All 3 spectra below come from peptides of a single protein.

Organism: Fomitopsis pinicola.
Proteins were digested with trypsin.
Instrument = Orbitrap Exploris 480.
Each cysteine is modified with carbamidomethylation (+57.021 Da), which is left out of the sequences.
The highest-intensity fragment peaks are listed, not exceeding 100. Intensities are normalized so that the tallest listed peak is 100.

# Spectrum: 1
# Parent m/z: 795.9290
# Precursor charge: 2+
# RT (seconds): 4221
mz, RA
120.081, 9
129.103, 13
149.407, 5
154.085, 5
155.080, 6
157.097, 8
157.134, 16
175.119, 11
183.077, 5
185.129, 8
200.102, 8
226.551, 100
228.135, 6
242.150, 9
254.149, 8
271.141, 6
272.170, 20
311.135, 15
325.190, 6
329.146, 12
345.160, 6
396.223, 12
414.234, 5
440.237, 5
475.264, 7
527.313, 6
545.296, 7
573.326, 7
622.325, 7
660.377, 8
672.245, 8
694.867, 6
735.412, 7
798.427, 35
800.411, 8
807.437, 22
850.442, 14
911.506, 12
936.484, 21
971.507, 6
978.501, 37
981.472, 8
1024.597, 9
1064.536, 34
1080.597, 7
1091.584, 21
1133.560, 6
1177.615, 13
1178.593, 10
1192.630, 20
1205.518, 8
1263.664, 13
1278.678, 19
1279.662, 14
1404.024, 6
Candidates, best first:
#1 ALQTLQEFSSTIPR	almost certain, 99%
Identified fragments: {"imm F": 120.081, "a2": 157.134, "y1": 175.119, "b2": 185.129, "y2": 272.170, "b4-H2O": 396.223, "b4": 414.234, "b5": 527.313, "y5": 573.326, "y6": 660.377, "y12-H2O(2+)": 694.867, "y7": 807.437, "y8": 936.484, "y9": 1064.536, "y10": 1177.615, "y11": 1278.678}
Looks chimeric with: EAQATLQDIFATQR (2+), giving b3 329.146, y4 475.264, y6 735.412, y7 850.442, y8 978.501, y9 1091.584, y10 1192.630, y11 1263.664

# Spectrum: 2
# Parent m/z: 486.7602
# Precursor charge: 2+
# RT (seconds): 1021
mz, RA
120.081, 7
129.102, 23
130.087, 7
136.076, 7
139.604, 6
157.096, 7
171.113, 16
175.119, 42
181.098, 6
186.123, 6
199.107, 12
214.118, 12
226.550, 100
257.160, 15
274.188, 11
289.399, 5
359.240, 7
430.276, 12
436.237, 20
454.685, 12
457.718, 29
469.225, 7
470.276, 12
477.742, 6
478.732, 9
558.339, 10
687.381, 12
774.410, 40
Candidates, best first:
#1 TPSEQAALR	almost certain, 99%
Identified fragments: {"a2": 171.113, "y1": 175.119, "b2-H2O": 181.098, "b2": 199.107, "y3": 359.240, "y4": 430.276, "y8(2+)": 436.237, "y5": 558.339, "y6": 687.381, "y7": 774.410}

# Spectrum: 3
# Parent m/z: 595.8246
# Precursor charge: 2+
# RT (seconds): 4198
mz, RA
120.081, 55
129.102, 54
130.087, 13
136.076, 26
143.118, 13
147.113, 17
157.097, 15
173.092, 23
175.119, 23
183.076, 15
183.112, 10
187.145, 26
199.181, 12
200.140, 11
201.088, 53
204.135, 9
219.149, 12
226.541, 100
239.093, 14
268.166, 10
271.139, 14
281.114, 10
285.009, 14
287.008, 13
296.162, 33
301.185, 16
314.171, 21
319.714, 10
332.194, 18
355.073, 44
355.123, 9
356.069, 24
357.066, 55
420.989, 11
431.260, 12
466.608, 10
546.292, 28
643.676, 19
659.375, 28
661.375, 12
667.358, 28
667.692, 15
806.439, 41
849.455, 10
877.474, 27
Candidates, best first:
#1 EALAFLDVNAK	almost certain, 99%
Identified fragments: {"imm F": 120.081, "y1-H2O": 129.102, "y1-NH3": 130.087, "y1": 147.113, "a2": 173.092, "b2-H2O": 183.076, "y2-H2O": 200.140, "b2": 201.088, "b3-H2O": 296.162, "b3": 314.171, "y3": 332.194, "y4": 431.260, "y5": 546.292, "y6": 659.375, "y7": 806.439, "y8": 877.474}

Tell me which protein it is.
Uncharacterized protein (FOMPIDRAFT_1132135, S8DQM1, Fomitopsis schrenkii).

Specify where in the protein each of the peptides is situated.
EALAFLDVNAK (208-218), ALQTLQEFSSTIPR (284-297), TPSEQAALR (833-841).

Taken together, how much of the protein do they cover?
34/861 residues (4%).